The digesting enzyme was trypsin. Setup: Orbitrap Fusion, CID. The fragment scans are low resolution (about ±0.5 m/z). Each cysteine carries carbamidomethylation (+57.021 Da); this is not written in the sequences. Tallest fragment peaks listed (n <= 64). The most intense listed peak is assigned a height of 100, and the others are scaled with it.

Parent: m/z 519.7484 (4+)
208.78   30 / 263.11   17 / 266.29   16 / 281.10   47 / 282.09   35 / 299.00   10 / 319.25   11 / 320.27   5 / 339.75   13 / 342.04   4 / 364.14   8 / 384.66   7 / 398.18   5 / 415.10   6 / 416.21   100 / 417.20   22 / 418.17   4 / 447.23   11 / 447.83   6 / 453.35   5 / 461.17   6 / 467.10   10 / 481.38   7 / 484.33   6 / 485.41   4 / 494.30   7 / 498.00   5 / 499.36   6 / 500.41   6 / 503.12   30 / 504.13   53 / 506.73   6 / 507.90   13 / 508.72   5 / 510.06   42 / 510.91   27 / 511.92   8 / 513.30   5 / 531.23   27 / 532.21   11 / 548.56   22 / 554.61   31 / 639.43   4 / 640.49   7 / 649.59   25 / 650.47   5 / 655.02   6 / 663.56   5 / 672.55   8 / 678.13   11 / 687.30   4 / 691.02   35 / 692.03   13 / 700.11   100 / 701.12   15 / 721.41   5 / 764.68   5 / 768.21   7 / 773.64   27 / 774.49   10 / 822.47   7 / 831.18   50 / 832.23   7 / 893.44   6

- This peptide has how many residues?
  It has 18 residues.

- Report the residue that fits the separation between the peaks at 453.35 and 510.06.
  The peaks are 56.71 apart, matching glycine (G) with residue mass 57.02.

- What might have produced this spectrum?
  HSVEGEEPREFTFDPSGR
Conf.: firm, 99%

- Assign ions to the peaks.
  y4^2 208.78, y5^2 266.29, y3 319.25, y6^2 339.75, y4-H2O 398.18, y4 416.21, y4 iso1 417.20, b4 453.35, b12^3 467.10, b5 510.06, y5-H2O 513.30, y5 531.23, y5 iso1 532.21, b14^3 554.61, b6 639.43, b11^2 649.59, y11^2 655.02, y6 678.13, b12-H2O^2 691.02, b12^2 700.11, b7 768.21, b13^2 773.64, b14^2 831.18